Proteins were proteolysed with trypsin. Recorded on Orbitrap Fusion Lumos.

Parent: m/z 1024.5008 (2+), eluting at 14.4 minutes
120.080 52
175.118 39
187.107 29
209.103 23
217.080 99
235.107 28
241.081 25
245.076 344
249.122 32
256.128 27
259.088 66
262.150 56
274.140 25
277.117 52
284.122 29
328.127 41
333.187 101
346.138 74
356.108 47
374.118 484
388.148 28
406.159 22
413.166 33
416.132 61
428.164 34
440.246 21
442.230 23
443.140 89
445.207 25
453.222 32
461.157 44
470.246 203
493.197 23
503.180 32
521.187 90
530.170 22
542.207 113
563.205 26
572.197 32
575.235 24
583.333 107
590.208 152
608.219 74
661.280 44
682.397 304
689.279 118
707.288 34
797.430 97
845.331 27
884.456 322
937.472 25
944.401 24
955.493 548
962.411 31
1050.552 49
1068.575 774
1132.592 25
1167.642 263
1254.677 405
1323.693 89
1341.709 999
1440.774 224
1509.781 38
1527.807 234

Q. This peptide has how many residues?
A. 19 residues long.

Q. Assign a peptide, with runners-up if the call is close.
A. DEEFSVSSVLASDVIHASR [near certain, 99%]

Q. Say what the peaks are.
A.
1341.709	y13
1068.575	y10
955.493	y9
374.118	b3
1254.677	y12
245.076	b2
884.456	y8
682.397	y6
1167.642	y11
1527.807	y15
1440.774	y14
470.246	y4
590.208	b5-H2O
689.279	b6-H2O
583.333	y5
333.187	y3
217.080	a2
797.430	y7
521.187	b4
1323.693	y13-H2O
608.219	b5
262.150	y2
277.117	internal EF
120.080	Imm-F
356.108	b3-H2O
175.118	y1
707.288	b6
453.222	y4-NH3
503.180	b4-H2O
249.122	internal EF-CO
962.411	b9-H2O
187.107	internal SV
235.107	internal FS
388.148	internal EEF-H2O
256.128	internal SVS-H2O
274.140	internal SVS
209.103	internal HA
406.159	internal EEF

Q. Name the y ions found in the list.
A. y1, y2, y3, y4, y5, y6, y7, y8, y9, y10, y11, y12, y13, y14 and y15.

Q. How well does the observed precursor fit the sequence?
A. Calculated m/z: 1024.5002; error: +0.6 ppm.